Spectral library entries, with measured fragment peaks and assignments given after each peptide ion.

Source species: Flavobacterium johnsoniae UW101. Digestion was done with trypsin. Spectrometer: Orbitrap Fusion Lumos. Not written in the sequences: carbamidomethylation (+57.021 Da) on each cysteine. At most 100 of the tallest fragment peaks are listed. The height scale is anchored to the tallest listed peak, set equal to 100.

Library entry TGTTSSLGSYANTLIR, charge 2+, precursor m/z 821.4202
```text
994.528 ... 100 y9
1107.612 ... 30 y10
1194.643 ... 30 y11
1281.674 ... 26 y12
937.507 ... 23 y8
244.092 ... 19
1053.030 ... 16
687.412 ... 14 y6
850.476 ... 14 y7
242.113 ... 9 b3-H2O
175.118 ... 9 y1
1382.719 ... 7 y13
343.160 ... 7 b4-H2O
226.081 ... 6
185.091 ... 6
325.150 ... 6
159.076 ... 6 b2
499.213 ... 6
977.506 ... 6 y9-NH3
674.391 ... 5
1042.514 ... 5
1060.573 ... 4
1263.659 ... 4 y12-H2O
1044.021 ... 4
242.149 ... 4
178.219 ... 4
481.202 ... 4
616.377 ... 4 y5
1005.003 ... 4
959.477 ... 4
612.295 ... 4
1125.555 ... 4
288.202 ... 4 y2
377.145 ... 4
946.992 ... 4
988.986 ... 4
1177.623 ... 4 y11-NH3
224.102 ... 3
594.285 ... 3
518.770 ... 3
401.286 ... 3 y3
412.184 ... 3
545.305 ... 3 y10-H2O²⁺
260.123 ... 3 b3
432.218 ... 3
361.182 ... 3
430.194 ... 3 b5-H2O
1106.507 ... 3
1189.542 ... 3
545.352 ... 3
1044.536 ... 3
511.250 ... 3
502.332 ... 3 y4
143.117 ... 3 internal LG-CO
1245.641 ... 3
418.327 ... 3
847.697 ... 3
1220.598 ... 3
1141.668 ... 3
1552.648 ... 3
844.443 ... 3
214.118 ... 3
940.973 ... 3
216.098 ... 3 internal NT
1492.202 ... 2
331.161 ... 2
1335.662 ... 2
630.306 ... 2 b7-H2O
796.526 ... 2
143.081 ... 2
171.112 ... 2 internal LG
763.553 ... 2
911.626 ... 2
395.155 ... 2
258.107 ... 2
227.066 ... 2
191.118 ... 2
281.930 ... 2
201.040 ... 2
145.023 ... 2
136.602 ... 2
154.511 ... 2
```
Probability: 99%

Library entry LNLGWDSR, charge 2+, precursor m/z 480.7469
```text
262.150 ... 100 y2
620.276 ... 93 y5
733.359 ... 74 y6
228.133 ... 68 b2
847.402 ... 30 y7
563.255 ... 25 y4
211.107 ... 25 b2-NH3
183.112 ... 25
200.139 ... 19 a2
830.375 ... 19 y7-NH3
377.177 ... 15 y3
175.118 ... 10 y1
308.196 ... 10
159.091 ... 8 W immonium
296.196 ... 6
245.124 ... 5 y2-NH3
360.150 ... 5 y3-NH3
353.217 ... 4
858.370 ... 4
381.213 ... 4 b4-NH3
158.092 ... 3 y1-NH3
546.231 ... 3 y4-NH3
632.370 ... 3
341.217 ... 3 b3
603.251 ... 3 y5-NH3
285.155 ... 3 internal NLG
715.350 ... 3 y6-H2O
244.107 ... 3 internal GW
131.117 ... 2
372.176 ... 2
211.097 ... 2
462.266 ... 2
302.112 ... 2 internal WD
716.341 ... 2
602.264 ... 2 y5-H2O
273.619 ... 2 y4-NH3²⁺
244.139 ... 2 y2-H2O
155.117 ... 2
359.134 ... 2 internal GWD
743.345 ... 2
324.190 ... 2 b3-NH3
813.351 ... 2
313.150 ... 2
141.102 ... 2
194.081 ... 2
178.218 ... 2
585.242 ... 2
129.102 ... 2
232.139 ... 2
143.117 ... 2 internal LG-CO
342.141 ... 2
820.594 ... 2
198.087 ... 1
226.032 ... 1
110.071 ... 1
171.112 ... 1 internal LG
607.529 ... 1
415.691 ... 1 y7-NH3²⁺
787.850 ... 1
568.730 ... 1
751.851 ... 1
664.762 ... 1
120.080 ... 1
159.076 ... 1
226.251 ... 1
416.455 ... 1
112.086 ... 1 R-NH3 immonium
149.455 ... 1
202.117 ... 1
211.488 ... 1
155.600 ... 1
```
Probability: 99%